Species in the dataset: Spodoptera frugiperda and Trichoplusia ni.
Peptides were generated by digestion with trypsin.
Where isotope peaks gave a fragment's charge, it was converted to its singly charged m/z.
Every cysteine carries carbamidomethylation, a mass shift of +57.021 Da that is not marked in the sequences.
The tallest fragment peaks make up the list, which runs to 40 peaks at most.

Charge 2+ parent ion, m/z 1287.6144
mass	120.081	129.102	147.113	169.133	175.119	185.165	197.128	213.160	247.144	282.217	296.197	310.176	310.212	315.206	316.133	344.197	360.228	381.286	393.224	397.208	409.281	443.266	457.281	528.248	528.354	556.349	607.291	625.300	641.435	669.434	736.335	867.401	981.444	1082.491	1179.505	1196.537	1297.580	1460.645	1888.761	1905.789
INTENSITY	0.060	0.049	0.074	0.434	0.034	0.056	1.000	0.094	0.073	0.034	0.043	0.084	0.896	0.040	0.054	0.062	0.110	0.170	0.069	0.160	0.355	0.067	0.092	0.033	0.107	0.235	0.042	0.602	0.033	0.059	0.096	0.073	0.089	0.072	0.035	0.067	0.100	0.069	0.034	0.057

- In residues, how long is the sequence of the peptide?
  Peptide length = 22 residues.

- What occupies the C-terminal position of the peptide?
  Lysine [K].

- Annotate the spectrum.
  147.113 (y1); 310.176 (y2); 397.208 (y3); 528.248 (y4); 625.300 (y5); 867.401 (y7); 981.444 (y8); 1082.491 (y9); 1196.537 (y10); 1297.580 (y11); 1460.645 (y12); 1905.789 (y16); 197.128 (b2); 310.212 (b3); 409.281 (b4); 556.349 (b5); 669.434 (b6); 129.102 (y1-H2O); 607.291 (y5-H2O); 736.335 (y6-NH3); 1179.505 (y10-NH3); 1888.761 (y16-NH3); 169.133 (a2); 282.217 (a3); 381.286 (a4); 528.354 (a5); 641.435 (a6); 185.165 (VI-CO internal); 213.160 (VI internal); 247.144 (VF internal); 316.133 (PMS internal); 360.228 (IVF internal); 120.081 (F immonium)

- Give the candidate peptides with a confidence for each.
  PVIVFLNSDEYTNTNNQPMSYK
Reliability: 99%

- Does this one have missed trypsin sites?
  Missed sites: 0.

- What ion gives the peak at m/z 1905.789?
  The peak at m/z 1905.789 is the ion y16, which here means the last 16 residues (NSDEYTNTNNQPMSYK), charge 1+.